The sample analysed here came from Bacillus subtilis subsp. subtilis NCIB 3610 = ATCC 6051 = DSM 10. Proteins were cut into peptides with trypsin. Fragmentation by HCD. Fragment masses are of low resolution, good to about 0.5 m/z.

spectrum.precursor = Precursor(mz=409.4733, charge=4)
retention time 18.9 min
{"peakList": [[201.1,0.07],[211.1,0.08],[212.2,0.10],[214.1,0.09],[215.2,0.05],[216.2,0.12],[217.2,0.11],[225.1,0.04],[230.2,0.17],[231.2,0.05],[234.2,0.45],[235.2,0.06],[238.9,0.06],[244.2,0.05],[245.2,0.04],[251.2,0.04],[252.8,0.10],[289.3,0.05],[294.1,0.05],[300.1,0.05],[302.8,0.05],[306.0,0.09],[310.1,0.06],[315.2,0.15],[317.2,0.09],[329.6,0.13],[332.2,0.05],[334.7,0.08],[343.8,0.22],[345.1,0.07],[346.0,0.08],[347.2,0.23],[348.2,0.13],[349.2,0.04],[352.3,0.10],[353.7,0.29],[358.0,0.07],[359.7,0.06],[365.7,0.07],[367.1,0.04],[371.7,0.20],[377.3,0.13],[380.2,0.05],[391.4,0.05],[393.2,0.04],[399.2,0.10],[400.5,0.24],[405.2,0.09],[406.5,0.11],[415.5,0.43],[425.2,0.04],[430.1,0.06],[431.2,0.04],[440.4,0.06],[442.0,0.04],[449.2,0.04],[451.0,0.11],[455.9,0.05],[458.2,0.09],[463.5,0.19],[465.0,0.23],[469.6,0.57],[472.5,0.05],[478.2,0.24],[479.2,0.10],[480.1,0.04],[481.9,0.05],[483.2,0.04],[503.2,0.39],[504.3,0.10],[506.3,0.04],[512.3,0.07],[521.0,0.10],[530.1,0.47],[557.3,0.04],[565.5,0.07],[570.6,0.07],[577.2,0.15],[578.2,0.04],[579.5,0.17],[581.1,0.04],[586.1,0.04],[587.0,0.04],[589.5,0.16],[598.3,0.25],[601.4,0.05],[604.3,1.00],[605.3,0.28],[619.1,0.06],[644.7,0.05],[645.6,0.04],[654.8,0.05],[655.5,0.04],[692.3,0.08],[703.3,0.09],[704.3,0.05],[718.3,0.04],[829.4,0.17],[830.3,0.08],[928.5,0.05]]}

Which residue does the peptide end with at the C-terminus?
K (lysine).

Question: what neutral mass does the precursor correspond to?
Computed: 1633.864 Da. Method: (m/z − 1.00728) × 4.

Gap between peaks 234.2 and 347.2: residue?
Spacing 113.0 -> leucine or isoleucine (L/I), residue mass 113.1.

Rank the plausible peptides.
{"TKPIHTQHDVMISK": 0.99}

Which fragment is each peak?
y2-H2O 216.2, b2 230.2, y2 234.2, y3 347.2, y9+++ or b9+++ 353.7, y10+++ 399.2, p-H2O++++ 405.2, y7++ 415.5, b4 440.4, y12+++ 469.6, y4 478.2, y9++ or b9++ 530.1, y5 or b5 577.2, b10++ 579.5, y10++ 598.3, y12++ 703.3, y7 829.4, y7 isotope 830.3

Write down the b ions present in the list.
b2, b4 and b10.

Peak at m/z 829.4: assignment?
Ion: y7. m/z: 829.4. Corresponds to the last 7 residues (HDVMISK), charge 1+.